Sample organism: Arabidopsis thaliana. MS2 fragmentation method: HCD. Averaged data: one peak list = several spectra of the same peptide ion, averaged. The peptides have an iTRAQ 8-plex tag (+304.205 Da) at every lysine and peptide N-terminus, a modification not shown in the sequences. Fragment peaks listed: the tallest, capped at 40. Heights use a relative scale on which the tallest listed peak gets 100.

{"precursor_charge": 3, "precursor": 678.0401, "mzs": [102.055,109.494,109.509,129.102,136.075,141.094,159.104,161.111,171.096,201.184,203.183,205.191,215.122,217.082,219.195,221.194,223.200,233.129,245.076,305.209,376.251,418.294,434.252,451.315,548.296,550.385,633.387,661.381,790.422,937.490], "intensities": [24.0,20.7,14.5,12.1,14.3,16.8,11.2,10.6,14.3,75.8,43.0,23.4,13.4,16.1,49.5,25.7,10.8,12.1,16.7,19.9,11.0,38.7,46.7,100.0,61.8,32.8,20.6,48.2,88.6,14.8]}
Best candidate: ENLEFSTDELVK (confidence 99%)
Calculated mass: 2031.0986 Da | Intensity explained: 54% | Cleavages seen: 7 of 11 | Protein match: Trigger factor-like protein TIG, Chloroplastic (TIG, Q8S9L5) | Position in protein: 487-498 | Residues the ladder does not order: S6-L10
Assigned peaks: y(1) 451.315, y(2) 550.385, b(1) 434.252, b(2) 548.296, b(3) 661.381, b(4) 790.422, b(5) 937.490, a(3) 633.387, internal TD 217.082, internal DE 245.076, imm. E 102.055, intact tag 305.209